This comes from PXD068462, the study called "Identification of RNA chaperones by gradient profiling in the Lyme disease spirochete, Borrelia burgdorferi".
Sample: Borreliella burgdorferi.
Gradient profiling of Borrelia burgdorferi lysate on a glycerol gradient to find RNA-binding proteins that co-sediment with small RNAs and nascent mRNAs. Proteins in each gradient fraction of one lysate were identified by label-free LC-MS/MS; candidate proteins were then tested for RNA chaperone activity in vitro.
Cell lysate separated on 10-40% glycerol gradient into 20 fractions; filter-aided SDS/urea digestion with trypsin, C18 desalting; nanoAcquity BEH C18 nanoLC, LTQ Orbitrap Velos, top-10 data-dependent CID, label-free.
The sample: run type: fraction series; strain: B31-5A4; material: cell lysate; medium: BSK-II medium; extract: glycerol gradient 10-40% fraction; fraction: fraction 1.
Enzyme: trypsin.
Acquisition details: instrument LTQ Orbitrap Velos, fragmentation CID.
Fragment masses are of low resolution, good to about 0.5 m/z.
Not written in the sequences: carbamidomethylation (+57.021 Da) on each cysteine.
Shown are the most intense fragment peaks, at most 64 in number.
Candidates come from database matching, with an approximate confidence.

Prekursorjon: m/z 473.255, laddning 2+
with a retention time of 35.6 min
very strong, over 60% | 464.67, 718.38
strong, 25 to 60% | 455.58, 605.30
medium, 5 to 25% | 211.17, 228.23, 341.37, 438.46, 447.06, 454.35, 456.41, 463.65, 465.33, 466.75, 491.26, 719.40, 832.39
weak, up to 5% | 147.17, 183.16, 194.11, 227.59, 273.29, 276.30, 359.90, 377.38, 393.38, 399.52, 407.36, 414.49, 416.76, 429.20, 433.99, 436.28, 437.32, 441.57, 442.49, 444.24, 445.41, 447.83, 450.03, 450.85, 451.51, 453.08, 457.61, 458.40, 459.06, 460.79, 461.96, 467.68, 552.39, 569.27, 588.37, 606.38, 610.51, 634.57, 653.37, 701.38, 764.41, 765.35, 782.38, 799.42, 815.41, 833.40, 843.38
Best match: LNLNNTEK
P(correct): 99%
Modifications: none | Formula: C39H68N12O15 | Calculated monoisotopic mass: 944.4927 Da | Cleavages seen: 5 of 7 | Source protein: Putative outer membrane protein BBA03 (BB_A03, Q44849) | Residues: 61-68 | Precursor neutral mass: 944.495 Da | Order not shown by the fragments: N5-T6, E7-K8
Interpreted peaks: y_2 (276.30), y_4 (491.26), y_5 (605.30), y_6 (718.38), y_6²⁺ (359.90), y_7 (832.39), y_7²⁺ (416.76), b_2 (228.23), b_3 (341.37), y_7-NH3 (815.41), b_2-NH3 (211.17), b_4-H2O (437.32), b_7-NH3 (782.38), p-H2O²⁺ (464.67), y_5 iso1 (606.38), y_6 iso1 (719.40), y_7 iso1 (833.40)